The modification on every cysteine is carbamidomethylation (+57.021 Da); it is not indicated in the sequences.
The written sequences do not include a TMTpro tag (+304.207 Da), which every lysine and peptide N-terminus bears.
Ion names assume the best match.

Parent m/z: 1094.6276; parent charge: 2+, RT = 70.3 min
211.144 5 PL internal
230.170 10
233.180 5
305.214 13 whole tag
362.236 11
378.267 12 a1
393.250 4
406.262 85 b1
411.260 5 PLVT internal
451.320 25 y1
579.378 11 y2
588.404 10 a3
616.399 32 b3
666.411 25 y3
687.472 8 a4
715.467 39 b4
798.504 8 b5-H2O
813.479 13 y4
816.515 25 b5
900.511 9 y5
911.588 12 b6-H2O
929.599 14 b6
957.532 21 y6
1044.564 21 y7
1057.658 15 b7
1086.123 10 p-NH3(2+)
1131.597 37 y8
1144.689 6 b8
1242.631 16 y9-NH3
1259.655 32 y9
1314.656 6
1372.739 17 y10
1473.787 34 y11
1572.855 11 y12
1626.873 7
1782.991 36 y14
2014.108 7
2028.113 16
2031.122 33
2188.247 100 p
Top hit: TPLVTIQSSGSFSQK
Confidence in the match: 99%
Modifications: only the fixed ones; Precursor error: +0.5 ppm; Intensity explained: 88%; Backbone bonds with an ion: 13 of 14; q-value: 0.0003; Protein's organism: Rattus norvegicus; Observed mass: 2187.241 Da

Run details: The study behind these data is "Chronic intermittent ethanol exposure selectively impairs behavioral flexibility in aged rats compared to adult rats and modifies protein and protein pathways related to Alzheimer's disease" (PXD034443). In terms of species, the sample is from Rattus norvegicus. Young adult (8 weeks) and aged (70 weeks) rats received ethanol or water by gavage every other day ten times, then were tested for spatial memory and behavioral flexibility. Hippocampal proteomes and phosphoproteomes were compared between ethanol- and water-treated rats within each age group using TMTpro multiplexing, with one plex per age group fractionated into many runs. Recorded for this sample: material: hippocampus; time: aged (70 weeks old at start); tmt mix: ethanol gavage and water gavage rats; fraction: 15. Protease for the digest: trypsin. Instrument | Q Exactive HF.